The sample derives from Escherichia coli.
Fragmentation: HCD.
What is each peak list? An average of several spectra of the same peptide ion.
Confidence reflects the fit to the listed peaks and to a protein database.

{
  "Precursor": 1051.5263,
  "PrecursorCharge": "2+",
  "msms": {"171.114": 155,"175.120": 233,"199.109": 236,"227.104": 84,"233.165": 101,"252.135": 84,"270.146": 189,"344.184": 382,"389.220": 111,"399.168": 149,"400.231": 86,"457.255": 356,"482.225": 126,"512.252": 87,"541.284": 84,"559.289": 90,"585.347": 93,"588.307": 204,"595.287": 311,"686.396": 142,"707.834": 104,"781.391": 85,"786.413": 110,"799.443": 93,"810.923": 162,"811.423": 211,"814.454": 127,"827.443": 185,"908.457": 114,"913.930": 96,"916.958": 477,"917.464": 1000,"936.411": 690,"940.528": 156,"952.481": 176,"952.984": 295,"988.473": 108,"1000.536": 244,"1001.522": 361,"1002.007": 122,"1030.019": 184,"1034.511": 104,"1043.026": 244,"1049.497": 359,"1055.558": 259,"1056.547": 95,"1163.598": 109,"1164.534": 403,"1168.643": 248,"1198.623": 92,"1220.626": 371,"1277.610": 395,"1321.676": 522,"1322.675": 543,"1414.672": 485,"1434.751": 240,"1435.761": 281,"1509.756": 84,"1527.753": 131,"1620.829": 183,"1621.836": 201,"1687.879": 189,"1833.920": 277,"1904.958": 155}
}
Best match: TPAPDWLTGYWQTKGPQR
Certainty: almost certain
Runners-up: nothing close
Chemical formula: C97H140N26O27
Share of listed intensity explained: 52%
Bond coverage: 14 of 17
Identified fragments:
y1 +R	175.120
y3 +PQ	400.231
y4 +G	457.255
y5 +K	585.347
y6 +T	686.396
y7 +Q	814.454
y8 +W	1000.536
y9 +Y	1163.598
y10 +G	1220.626
y11 +T	1321.676
y12 +L	1434.751
y13 +W	1620.829
y13(2+)	810.923
y15(2+) +PD	916.958
y16(2+) +A	952.481
b2 +TP	199.109
b3 +A	270.146
b5 +PD	482.225
b7 +WL	781.391
y15-NH3(2+)	908.457
b3-H2O	252.135
a2	171.114
prec-NH3(2+)	1043.026
int PDW	399.168
int PDWL	512.252
y13(2+) M+1	811.423
y15(2+) M+1	917.464
y16(2+) M+1	952.984
y11 M+1	1322.675
y12 M+1	1435.761
y13 M+1	1621.836